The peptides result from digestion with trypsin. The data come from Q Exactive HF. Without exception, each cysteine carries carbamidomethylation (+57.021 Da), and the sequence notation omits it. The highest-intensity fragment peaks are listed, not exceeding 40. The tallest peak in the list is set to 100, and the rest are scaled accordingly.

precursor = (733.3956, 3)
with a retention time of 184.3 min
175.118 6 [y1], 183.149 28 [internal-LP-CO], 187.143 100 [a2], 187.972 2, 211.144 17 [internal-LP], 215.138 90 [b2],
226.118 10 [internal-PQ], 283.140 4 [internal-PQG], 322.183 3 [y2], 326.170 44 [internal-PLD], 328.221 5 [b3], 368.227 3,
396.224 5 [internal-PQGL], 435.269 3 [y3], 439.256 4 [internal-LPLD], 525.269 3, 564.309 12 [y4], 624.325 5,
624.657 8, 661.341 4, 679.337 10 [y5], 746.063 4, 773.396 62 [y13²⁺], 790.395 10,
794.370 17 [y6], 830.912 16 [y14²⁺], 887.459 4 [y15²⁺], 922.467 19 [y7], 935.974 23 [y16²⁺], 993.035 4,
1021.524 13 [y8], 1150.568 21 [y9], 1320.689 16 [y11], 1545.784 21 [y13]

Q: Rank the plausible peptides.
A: TLLPLDPQGLEVKDDEIFR (0.99)

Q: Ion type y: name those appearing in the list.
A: y1, y2, y3, y4, y5, y6, y7, y8, y9, y11, y13, y14, y15 and y16.

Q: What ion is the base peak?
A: The ion observed at m/z 187.143 is a2. It represents the first 2 residues (TL), charge 1+, minus CO.

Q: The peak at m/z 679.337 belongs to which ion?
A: The peak at m/z 679.337 comes from y5, that is, the last 5 residues (DEIFR), charge 1+.

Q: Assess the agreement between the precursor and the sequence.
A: Expected m/z 733.3950; deviation +0.9 ppm.